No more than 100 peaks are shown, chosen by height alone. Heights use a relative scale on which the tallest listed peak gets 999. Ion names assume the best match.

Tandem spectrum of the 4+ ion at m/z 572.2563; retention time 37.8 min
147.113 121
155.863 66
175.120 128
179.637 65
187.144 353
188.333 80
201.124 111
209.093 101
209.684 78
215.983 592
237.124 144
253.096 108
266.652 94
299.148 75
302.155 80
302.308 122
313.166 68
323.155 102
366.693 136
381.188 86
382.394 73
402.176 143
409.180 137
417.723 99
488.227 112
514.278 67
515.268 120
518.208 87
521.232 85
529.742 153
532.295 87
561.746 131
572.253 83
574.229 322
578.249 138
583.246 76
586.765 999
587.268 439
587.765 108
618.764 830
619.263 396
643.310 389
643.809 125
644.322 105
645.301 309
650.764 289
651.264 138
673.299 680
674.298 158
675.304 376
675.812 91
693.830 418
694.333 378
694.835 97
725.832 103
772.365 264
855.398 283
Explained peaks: 175.120 (y1 +R); 532.295 (y4 +SNR); 266.652 (y4²⁺); 366.693 (y6²⁺ +AE); 650.764 (y10²⁺); 402.176 (b3 +TYH); 574.229 (b5 +DG); 673.299 (b6 +V); 772.365 (b7 +V); 514.278 (y4-H2O); 515.268 (y4-NH3); 644.322 (y5-NH3); 618.764 (y10-CH4SO²⁺); 855.398 (b8-H2O); 237.124 (a2); 645.301 (a6); 619.263 (y10-CH4SO²⁺+i); 651.264 (y10²⁺+i); 674.298 (b6+i)
Sequences that fit: {"TYHDGVVTINM(ox)M(ox)C(cam)AESNRR": "highly likely"}
Mods: oxidation on M11, oxidation on M12 and carbamidomethylation on C13; Monoisotopic mass: 2284.9987 Da; Error: -1.1 ppm; Measured neutral mass: 2284.996 Da; Order not shown by the fragments: T1-H3, D4-G5, T8-I9, N10-C13, A14-E15, S16-R18

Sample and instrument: Material from Mus musculus was analysed. Experimental condition: material: urine; treatment: untreated (before hormone pellet); time: 0 weeks. Enzymatic digestion was performed using trypsin. MS instrument: Q Exactive | fragmentation: HCD.